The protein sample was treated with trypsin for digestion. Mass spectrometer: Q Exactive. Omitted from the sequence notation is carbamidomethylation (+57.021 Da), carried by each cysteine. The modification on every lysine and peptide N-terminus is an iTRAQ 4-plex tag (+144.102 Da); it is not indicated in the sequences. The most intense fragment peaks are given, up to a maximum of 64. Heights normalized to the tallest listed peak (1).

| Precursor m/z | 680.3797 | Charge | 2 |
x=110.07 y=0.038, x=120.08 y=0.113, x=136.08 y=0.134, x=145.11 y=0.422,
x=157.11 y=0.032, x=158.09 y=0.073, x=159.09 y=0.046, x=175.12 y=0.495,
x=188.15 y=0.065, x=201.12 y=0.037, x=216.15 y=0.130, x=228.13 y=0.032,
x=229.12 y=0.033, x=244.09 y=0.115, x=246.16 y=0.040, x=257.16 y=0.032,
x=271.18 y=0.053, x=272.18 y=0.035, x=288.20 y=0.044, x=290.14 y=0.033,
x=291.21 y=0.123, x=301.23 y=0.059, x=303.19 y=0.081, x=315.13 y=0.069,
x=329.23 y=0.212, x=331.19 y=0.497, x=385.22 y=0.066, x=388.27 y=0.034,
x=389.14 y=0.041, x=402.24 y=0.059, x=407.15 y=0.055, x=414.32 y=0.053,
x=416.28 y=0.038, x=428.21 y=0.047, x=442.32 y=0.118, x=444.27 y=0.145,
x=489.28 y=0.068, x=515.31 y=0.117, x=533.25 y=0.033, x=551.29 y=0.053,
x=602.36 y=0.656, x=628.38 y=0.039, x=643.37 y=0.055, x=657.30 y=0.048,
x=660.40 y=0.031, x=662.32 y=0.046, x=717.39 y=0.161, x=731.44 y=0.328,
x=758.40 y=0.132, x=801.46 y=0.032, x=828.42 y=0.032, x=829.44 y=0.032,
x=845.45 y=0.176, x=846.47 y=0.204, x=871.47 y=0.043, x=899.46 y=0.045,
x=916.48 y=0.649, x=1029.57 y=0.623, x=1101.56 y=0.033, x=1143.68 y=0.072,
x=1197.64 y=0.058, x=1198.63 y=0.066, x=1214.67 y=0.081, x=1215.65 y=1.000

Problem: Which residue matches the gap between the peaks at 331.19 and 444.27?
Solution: The gap amounts to 113.08; the matching residue is leucine or isoleucine (L/I) at residue mass 113.08.

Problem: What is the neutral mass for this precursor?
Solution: Evaluating 2 × (m/z − 1.00728) gives 1358.745 Da.

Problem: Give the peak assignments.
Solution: {"175.12": "y1", "288.20": "y2", "402.24": "y3", "489.28": "y4", "602.36": "y5", "717.39": "y6", "845.45": "y7", "916.48": "y8", "1029.57": "y9", "331.19": "b1", "444.27": "b2", "515.31": "b3", "643.37": "b4", "758.40": "b5", "871.47": "b6", "157.11": "y1-18", "158.09": "y1-17", "271.18": "y2-17", "385.22": "y3-17", "828.42": "y7-17", "899.46": "y8-17", "303.19": "a1", "416.28": "a2", "201.12": "LS internal", "228.13": "NL internal", "229.12": "DL internal", "244.09": "QD internal", "315.13": "AQD internal", "428.21": "IAQD internal", "159.09": "Imm-W", "145.11": "cleaved tag"}

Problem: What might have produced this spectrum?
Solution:
1. WIAQDLSNLR (confidence 99%)

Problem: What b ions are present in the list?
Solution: b1, b2, b3, b4, b5 and b6.

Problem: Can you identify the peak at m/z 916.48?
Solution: For m/z 916.48, the assignment is y8: the last 8 residues (AQDLSNLR), charge 1+.